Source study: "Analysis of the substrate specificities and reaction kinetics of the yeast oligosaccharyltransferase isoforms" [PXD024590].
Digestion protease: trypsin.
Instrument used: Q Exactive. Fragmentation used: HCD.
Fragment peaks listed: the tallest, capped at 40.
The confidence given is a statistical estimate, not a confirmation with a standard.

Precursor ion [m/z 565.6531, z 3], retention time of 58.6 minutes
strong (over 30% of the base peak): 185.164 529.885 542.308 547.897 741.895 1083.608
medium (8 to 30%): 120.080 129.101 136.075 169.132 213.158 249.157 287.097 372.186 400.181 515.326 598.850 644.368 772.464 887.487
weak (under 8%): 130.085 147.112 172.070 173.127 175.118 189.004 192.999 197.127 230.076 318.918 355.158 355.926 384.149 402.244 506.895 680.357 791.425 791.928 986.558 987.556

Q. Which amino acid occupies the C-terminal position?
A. Arginine (R).

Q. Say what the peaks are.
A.
175.118 y(1) +R
402.244 y(3) +LN
515.326 y(4) +I
644.368 y(5) +E
772.464 y(6) +K
887.487 y(7) +D
986.558 y(8) +V
1083.608 y(9) +P
542.308 y(9)^2
598.850 y(10)^2 +L
741.895 y(14)^2
791.425 y(15)^2 +V
213.158 b(2) +LV
185.164 a(2)
169.132 int. PV-28
172.070 int. GGG
197.127 int. PV
230.076 int. GGD
287.097 int. GGGD
791.928 y(15)^2 M+1
987.556 y(8) M+1

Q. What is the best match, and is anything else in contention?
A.
1. LVGGGDLPVDKEILNR	very high, 99%

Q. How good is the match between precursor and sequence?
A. m/z (calc) = 565.6527; error = +0.7 ppm.

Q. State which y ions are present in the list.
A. y1, y3, y4, y5, y6, y7, y8, y9, y10, y14 and y15.